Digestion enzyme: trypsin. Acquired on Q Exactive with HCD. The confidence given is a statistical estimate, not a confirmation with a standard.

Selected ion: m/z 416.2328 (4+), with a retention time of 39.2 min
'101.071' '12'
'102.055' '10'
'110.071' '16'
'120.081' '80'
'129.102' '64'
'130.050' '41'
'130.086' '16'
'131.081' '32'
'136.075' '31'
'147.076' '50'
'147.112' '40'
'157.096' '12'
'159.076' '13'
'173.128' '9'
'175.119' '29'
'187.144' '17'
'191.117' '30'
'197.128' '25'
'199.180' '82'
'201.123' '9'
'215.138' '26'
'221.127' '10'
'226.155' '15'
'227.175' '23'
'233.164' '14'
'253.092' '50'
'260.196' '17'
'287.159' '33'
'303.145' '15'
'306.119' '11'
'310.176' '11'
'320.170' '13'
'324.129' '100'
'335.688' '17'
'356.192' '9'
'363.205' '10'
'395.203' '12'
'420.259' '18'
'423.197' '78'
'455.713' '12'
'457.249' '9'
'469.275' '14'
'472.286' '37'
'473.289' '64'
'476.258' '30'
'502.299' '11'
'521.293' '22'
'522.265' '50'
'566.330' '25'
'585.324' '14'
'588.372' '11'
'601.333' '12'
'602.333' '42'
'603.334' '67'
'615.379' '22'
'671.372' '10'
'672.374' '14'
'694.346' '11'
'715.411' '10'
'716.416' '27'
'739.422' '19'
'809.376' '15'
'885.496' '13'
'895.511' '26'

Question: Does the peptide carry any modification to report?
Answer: Negative.

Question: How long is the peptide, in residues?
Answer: It contains 15 residues.

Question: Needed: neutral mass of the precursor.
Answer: Using (m/z − 1.00728) × 4, the mass is 1660.902 Da.

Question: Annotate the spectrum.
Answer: 147.076 -> y1+; 469.275 -> y4+; 566.330 -> y5+; 885.496 -> y7+; 521.293 -> y9++; 253.092 -> b2+; 324.129 -> b3+; 423.197 -> b4+; 522.265 -> b5+; 130.050 -> y1-NH3+; 306.119 -> b3-H2O+; 395.203 -> a4+; 420.259 -> int(PPPK); 476.258 -> int(GVYR); 101.071 -> imm. Q; 110.071 -> imm. H; 136.075 -> imm. Y

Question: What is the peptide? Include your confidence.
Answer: DHAVVVGVYRPPPKQ
Probability correct: 99%